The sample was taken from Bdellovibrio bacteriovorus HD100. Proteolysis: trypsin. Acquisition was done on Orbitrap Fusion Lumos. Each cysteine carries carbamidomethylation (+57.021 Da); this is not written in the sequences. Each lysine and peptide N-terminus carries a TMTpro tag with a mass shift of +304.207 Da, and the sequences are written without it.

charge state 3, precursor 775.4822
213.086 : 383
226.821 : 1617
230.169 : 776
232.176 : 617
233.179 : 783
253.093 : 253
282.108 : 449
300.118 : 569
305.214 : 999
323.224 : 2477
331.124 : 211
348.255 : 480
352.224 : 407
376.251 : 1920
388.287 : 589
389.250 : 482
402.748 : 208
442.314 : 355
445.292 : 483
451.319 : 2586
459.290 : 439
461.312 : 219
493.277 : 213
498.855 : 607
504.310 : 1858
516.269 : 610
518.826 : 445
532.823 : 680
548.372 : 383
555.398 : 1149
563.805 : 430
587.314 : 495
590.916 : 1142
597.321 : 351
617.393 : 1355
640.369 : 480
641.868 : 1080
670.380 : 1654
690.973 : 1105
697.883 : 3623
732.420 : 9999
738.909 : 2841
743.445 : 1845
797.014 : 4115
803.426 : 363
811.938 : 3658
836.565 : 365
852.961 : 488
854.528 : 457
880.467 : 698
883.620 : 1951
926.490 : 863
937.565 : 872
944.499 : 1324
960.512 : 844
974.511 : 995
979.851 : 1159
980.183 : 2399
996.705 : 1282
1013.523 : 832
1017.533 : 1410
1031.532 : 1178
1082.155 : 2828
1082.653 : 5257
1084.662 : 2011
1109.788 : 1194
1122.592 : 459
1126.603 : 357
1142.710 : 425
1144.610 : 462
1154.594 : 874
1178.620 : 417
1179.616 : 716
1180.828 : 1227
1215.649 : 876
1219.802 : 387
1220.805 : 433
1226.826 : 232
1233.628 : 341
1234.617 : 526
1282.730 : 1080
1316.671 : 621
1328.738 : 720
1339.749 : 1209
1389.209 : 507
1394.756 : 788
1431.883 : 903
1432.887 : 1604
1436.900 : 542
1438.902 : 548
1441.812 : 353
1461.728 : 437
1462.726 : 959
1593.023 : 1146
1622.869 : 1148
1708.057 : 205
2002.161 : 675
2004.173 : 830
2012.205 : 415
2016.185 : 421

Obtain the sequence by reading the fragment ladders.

Converting the precursor at m/z 775.4822 (3+) to neutral mass gives 2323.425 Da.

Stepping through the y ions from the C-terminus, beginning from water plus a proton (19.018):
y1 451.319: +432.301 = K(+304.21)
y2 883.620: +432.301 = K(+304.21)
y3 996.705: +113.085 = L/I
y4 1109.788: +113.083 = L/I
y5 1180.828: +71.040 = A
y(n) 1593.023: +412.195 = a gap (residues unknown)
y(n) 1708.057: +115.034 = D
From the final y ion to the full peptide (MH+): 616.38 = a gap (residues unknown)

We read the b series from the N-terminus, starting from a proton (1.007):
b1 376.251: +375.244 = A with the terminal +304.21
b2 504.310: +128.059 = Q
b3 617.393: +113.083 = L/I
b4 732.420: +115.027 = D
b6 944.499: +212.079 = a gap that fits D + P (order open)
b7 1031.532: +87.033 = S
b8 1144.610: +113.078 = L/I
b9 1215.649: +71.039 = A
b10 1328.738: +113.089 = L/I
b11 1441.812: +113.074 = L/I
Subtract the last b ion from the whole peptide (MH+, less water): 864.61 = a gap consistent with K(+304.21) + K(+304.21)

So far the sequence reads AQLD{212.079}SLALLKK, with masses in place of the unread parts. Read L as L or I.

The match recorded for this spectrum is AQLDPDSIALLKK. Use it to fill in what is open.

PD accounts for the 212.079 gap (calc. 212.080).
The whole peptide comes to 2323.430 Da, against 2323.425 measured.

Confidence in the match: 0.99
Identified fragments: 282.108 -> int. PDS-H2O, 300.118 -> int. PDS, 305.214 -> tag ion, 348.255 -> a1+, 376.251 -> b1+, 442.314 -> y2++, 451.319 -> y1+, 498.855 -> y3++, 504.310 -> b2+, 555.398 -> y4++, 590.916 -> y5++, 597.321 -> int. PDSIAL, 617.393 -> b3+, 690.973 -> y7++, 732.420 -> b4+, 797.014 -> y9++, 854.528 -> y10++, 883.620 -> y2+, 926.490 -> b6-H2O+, 937.565 -> b12++, 944.499 -> b6+, 996.705 -> y3+, 1013.523 -> b7-H2O+, 1031.532 -> b7+, 1109.788 -> y4+, 1126.603 -> b8-H2O+, 1144.610 -> b8+, 1180.828 -> y5+, 1215.649 -> b9+, 1328.738 -> b10+, 1441.812 -> b11+, 1593.023 -> y9+, 1708.057 -> y10+